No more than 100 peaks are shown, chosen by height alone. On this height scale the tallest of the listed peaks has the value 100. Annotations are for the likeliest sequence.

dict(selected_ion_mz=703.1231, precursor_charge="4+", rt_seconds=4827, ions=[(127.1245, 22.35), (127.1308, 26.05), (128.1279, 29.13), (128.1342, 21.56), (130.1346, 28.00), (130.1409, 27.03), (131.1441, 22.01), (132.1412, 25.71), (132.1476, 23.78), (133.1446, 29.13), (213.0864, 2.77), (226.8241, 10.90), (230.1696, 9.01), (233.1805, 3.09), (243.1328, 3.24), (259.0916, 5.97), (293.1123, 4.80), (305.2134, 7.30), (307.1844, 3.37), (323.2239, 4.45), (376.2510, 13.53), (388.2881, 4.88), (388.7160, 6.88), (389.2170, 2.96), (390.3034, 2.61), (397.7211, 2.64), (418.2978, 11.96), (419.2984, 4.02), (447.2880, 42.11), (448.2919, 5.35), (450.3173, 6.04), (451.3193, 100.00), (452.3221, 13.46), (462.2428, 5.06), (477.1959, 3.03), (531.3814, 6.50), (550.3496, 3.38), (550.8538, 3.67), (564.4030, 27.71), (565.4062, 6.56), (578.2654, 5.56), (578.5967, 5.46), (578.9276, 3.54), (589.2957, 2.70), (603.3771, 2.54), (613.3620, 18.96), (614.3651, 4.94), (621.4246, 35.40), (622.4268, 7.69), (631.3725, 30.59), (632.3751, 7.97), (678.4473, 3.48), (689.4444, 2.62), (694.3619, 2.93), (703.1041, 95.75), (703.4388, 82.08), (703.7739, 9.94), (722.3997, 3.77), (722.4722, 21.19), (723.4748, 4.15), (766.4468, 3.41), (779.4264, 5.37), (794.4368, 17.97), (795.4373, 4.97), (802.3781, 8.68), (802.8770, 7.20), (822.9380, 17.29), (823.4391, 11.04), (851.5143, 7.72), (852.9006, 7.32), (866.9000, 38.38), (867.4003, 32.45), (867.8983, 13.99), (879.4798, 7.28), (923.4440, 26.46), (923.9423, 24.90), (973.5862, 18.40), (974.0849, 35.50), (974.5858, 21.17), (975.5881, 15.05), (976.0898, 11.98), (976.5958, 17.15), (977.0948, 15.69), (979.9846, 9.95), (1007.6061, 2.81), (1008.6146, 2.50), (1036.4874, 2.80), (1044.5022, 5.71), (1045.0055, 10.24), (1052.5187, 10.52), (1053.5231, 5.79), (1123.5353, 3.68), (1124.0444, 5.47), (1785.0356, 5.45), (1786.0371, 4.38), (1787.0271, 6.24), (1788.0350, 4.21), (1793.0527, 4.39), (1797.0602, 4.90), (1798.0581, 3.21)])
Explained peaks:
- reporter ion, 127.12
- reporter ion, 127.13
- reporter ion, 128.13
- reporter ion, 128.13
- reporter ion, 130.13
- reporter ion, 130.14
- reporter ion, 131.14
- reporter ion, 132.14
- reporter ion, 132.15
- reporter ion, 133.14
- int. EL, 243.13
- int. EE, 259.09
- int. YE, 293.11
- whole tag, 305.21
- b1, 376.25
- b2, 447.29
- b2 M+1, 448.29
- y1, 451.32
- y1 M+1, 452.32
- int. PSYE, 477.20
- y2, 564.40
- y2 M+1, 565.41
- a4, 603.38
- b4-H2O, 613.36
- b4-H2O M+1, 614.37
- y3, 621.42
- y3 M+1, 622.43
- b4, 631.37
- b4 M+1, 632.38
- y10²⁺, 722.40
- y4, 722.47
- y4 M+1, 723.47
- y11²⁺, 779.43
- b5, 794.44
- b5 M+1, 795.44
- y12²⁺, 822.94
- y12²⁺ M+1, 823.44
- y5, 851.51
- y13²⁺, 879.48
- b7, 1052.52
- b7 M+1, 1053.52
Match: [TMTpro]-AAPSYEELSNSQELLETGIK[TMTpro] and a sodium ion in place of a proton (+21.982 Da), position not fixed by the fragments (90%)
Observed mass: 2808.463 Da

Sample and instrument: Digested with trypsin. Acquisition was done on Orbitrap Fusion Lumos.